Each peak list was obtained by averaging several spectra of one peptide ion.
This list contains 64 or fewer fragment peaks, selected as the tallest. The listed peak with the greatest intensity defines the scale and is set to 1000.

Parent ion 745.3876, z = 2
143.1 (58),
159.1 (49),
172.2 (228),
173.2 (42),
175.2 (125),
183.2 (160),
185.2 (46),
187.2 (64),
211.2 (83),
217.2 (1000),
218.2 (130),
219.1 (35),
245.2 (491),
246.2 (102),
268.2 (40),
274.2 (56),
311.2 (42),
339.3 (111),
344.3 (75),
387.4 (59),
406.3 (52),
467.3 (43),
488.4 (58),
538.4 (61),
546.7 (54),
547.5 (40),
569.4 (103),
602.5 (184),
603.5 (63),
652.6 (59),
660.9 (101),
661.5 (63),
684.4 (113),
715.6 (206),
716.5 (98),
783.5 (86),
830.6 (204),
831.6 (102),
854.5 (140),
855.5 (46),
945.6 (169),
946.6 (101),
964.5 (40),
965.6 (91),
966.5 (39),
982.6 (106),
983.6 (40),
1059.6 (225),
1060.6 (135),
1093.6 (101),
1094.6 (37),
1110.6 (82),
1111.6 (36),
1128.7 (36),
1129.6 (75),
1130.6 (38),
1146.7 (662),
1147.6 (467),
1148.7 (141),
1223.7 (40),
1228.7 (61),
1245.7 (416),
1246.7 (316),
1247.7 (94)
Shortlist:
#1 MIVSNDDINTLVR - secure
Mods: none
Elemental formula: C62H108N18O22S
Marked peaks:
143.1 (58) unassigned,
159.1 (49) unassigned,
172.2 (228) unassigned,
173.2 (42) unassigned,
175.2 (125) y1,
183.2 (160) unassigned,
185.2 (46) unassigned,
187.2 (64) unassigned,
211.2 (83) unassigned,
217.2 (1000) a2,
218.2 (130) unassigned,
219.1 (35) unassigned,
245.2 (491) b2,
246.2 (102) unassigned,
268.2 (40) unassigned,
274.2 (56) y2,
311.2 (42) unassigned,
339.3 (111) unassigned,
344.3 (75) b3,
387.4 (59) y3,
406.3 (52) unassigned,
467.3 (43) unassigned,
488.4 (58) y4,
538.4 (61) unassigned,
546.7 (54) unassigned,
547.5 (40) unassigned,
569.4 (103) unassigned,
602.5 (184) y5,
603.5 (63) y5 M+1,
652.6 (59) unassigned,
660.9 (101) unassigned,
661.5 (63) unassigned,
684.4 (113) unassigned,
715.6 (206) y6,
716.5 (98) y6 M+1,
783.5 (86) unassigned,
830.6 (204) y7,
831.6 (102) y7 M+1,
854.5 (140) unassigned,
855.5 (46) unassigned,
945.6 (169) y8,
946.6 (101) y8 M+1,
964.5 (40) unassigned,
965.6 (91) unassigned,
966.5 (39) unassigned,
982.6 (106) unassigned,
983.6 (40) unassigned,
1059.6 (225) y9,
1060.6 (135) y9 M+1,
1093.6 (101) unassigned,
1094.6 (37) unassigned,
1110.6 (82) unassigned,
1111.6 (36) unassigned,
1128.7 (36) y10-18,
1129.6 (75) y10-17,
1130.6 (38) y10-17 M+1,
1146.7 (662) y10,
1147.6 (467) y10 M+1,
1148.7 (141) unassigned,
1223.7 (40) unassigned,
1228.7 (61) y11-17,
1245.7 (416) y11,
1246.7 (316) y11 M+1,
1247.7 (94) unassigned

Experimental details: Species of origin: Zea mays. Fragmentation mode: HCD. MS2 resolution: low (0.5 m/z tolerance).